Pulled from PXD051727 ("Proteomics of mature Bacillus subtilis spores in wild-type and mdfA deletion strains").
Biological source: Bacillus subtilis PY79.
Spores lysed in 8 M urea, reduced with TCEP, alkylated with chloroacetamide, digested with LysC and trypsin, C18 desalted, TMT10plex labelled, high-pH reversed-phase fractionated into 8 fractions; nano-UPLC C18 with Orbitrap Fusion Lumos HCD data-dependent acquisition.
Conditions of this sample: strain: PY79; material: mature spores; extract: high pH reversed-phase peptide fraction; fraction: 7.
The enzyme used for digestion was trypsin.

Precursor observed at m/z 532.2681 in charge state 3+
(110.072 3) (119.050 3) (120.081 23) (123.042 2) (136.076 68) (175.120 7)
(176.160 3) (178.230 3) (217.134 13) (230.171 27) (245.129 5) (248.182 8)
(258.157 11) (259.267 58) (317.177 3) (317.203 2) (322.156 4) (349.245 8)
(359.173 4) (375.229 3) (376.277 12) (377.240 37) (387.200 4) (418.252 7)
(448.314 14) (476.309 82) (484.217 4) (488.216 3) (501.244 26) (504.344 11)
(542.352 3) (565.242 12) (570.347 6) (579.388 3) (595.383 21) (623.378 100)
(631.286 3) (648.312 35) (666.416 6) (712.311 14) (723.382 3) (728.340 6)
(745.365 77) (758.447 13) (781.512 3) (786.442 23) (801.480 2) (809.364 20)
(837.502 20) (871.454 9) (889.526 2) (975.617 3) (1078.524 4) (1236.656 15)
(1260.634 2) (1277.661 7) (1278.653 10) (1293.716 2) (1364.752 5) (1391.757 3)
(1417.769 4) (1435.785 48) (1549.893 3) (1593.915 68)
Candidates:
1) (+229.16)-FVFYPFNEM(+15.99)R (confidence 99%)
Modified residues: a TMT 6/10/11-plex tag on the N-terminus and oxidation on M9 | Calculated mass: 1593.7853 Da | Precursor error: -1.8 ppm | Matched intensity: 64% | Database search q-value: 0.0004 | Protein's organism: Bacillus subtilis | Order not fixed by the main ion series: N7-E8
Ion assignments:
(110.072 3) [unassigned] (119.050 3) [unassigned] (120.081 23) [F immonium] (123.042 2) [unassigned] (136.076 68) [Y immonium] (175.120 7) [y1]
(176.160 3) [unassigned] (178.230 3) [unassigned] (217.134 13) [internal-PF-CO] (230.171 27) [intact tag] (245.129 5) [internal-PF] (248.182 8) [unassigned]
(258.157 11) [y2-CH4SO] (259.267 58) [unassigned] (317.177 3) [unassigned] (317.203 2) [unassigned] (322.156 4) [y2] (349.245 8) [a1]
(359.173 4) [internal-PFN] (375.229 3) [unassigned] (376.277 12) [unassigned] (377.240 37) [b1] (387.200 4) [y3-CH4SO] (418.252 7) [unassigned]
(448.314 14) [a2] (476.309 82) [b2] (484.217 4) [unassigned] (488.216 3) [internal-PFNE] (501.244 26) [y4-CH4SO] (504.344 11) [unassigned]
(542.352 3) [unassigned] (565.242 12) [y4] (570.347 6) [unassigned] (579.388 3) [unassigned] (595.383 21) [a3] (623.378 100) [b3]
(631.286 3) [unassigned] (648.312 35) [y5-CH4SO] (666.416 6) [unassigned] (712.311 14) [y5] (723.382 3) [unassigned] (728.340 6) [unassigned]
(745.365 77) [y6-CH4SO] (758.447 13) [a4] (781.512 3) [unassigned] (786.442 23) [b4] (801.480 2) [unassigned] (809.364 20) [y6]
(837.502 20) [unassigned] (871.454 9) [unassigned] (889.526 2) [unassigned] (975.617 3) [unassigned] (1078.524 4) [unassigned] (1236.656 15) [unassigned]
(1260.634 2) [unassigned] (1277.661 7) [unassigned] (1278.653 10) [unassigned] (1293.716 2) [unassigned] (1364.752 5) [unassigned] (1391.757 3) [unassigned]
(1417.769 4) [unassigned] (1435.785 48) [unassigned] (1549.893 3) [unassigned] (1593.915 68) [unassigned]